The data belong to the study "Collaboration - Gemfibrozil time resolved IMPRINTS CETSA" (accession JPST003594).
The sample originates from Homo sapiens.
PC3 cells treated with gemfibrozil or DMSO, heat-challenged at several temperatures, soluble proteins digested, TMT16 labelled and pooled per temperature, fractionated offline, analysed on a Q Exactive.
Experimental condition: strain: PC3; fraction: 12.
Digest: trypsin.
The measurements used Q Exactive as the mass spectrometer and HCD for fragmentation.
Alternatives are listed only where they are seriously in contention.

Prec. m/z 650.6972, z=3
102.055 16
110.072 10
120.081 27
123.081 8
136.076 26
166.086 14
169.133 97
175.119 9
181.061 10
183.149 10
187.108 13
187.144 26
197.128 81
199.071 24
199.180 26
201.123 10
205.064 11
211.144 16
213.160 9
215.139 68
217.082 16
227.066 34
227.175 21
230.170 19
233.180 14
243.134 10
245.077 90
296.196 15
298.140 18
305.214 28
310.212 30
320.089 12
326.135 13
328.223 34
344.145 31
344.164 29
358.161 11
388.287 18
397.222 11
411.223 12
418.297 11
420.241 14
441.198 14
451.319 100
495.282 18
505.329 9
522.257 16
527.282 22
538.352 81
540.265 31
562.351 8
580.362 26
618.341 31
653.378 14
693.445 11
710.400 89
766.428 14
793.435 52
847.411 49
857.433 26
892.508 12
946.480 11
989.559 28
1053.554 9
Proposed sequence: EDVLTLLLPVM(ox)GDSK(tmtpro), very high
Chemical formula: C80[13C]7H149N17[15N]2O28S; Calculated monoisotopic mass: 1949.0716 Da; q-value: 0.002; From protein: 26S proteasome non-ATPase regulatory subunit 2 (PSMD2, Q13200); Residues: 495-509; Precursor neutral mass: 1949.070 Da; Stretches of unproven order: E1-D2, L4-L8, P9-V10
Ions assigned: y(1) (451.319), y(2) (538.352), y(3) (653.378), y(4) (710.400), y(5) (857.433), y(7) (1053.554), y(7)²⁺ (527.282), b(2) (245.077), b(3) (344.145), y(5)-CH4SO (793.435), y(6)-CH4SO (892.508), y(7)-CH4SO (989.559), y(7)-CH4SO²⁺ (495.282), b(2)-H2O (227.066), b(3)-H2O (326.135), b(5)-H2O (540.265), b(7)-H2O (766.428), a(1) (102.055), a(2) (217.082), internal-LPV (310.212), internal-M(ox)GD (320.089), internal-LTL (328.223), internal-PVM(ox) (344.164), whole tag (305.214)